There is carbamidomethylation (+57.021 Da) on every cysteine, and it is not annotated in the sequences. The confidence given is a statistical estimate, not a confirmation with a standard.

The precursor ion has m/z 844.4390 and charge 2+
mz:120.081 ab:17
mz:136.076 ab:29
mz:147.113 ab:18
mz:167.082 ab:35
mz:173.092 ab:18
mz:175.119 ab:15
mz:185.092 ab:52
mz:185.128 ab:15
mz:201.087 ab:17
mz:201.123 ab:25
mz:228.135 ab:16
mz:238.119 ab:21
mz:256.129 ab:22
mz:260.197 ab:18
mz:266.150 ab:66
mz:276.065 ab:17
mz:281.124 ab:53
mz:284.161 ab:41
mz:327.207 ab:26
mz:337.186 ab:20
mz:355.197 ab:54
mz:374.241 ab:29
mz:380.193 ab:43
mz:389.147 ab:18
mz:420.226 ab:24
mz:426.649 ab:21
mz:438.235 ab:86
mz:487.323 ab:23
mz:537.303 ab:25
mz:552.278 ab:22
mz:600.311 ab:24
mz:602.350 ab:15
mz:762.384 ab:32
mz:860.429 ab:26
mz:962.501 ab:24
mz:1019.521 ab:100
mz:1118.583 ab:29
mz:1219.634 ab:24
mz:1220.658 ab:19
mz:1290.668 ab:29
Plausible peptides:
- (carb)-APSVATVGSICDLNLK (0.99)
Formula: C71H122N20O25S; Monoisotopic mass: 1686.8611 Da; Precursor error: +1.4 ppm; Cleavages seen: 11 of 15
Peak annotations: y1 at 147.113; y2 at 260.197; y3 at 374.241; y4 at 487.323; y5 at 602.350; y6 at 762.384; y8 at 962.501; y9 at 1019.521; y10 at 1118.583; y11 at 1219.634; y12 at 1290.668; b3-H2O at 281.124; b4-H2O at 380.193; b6-H2O at 552.278; int PSV-H2O at 266.150; int PSV at 284.161; int PSVA at 355.197; int ICD at 389.147

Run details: The biological material was derived from Homo sapiens. Experimental condition: material: eutopic endometrial stromal cells; method: SILAC spike-in standard, Q Exactive LC-MS/MS. Proteins were subjected to digestion with trypsin. The technique used to fragment the peptides was HCD.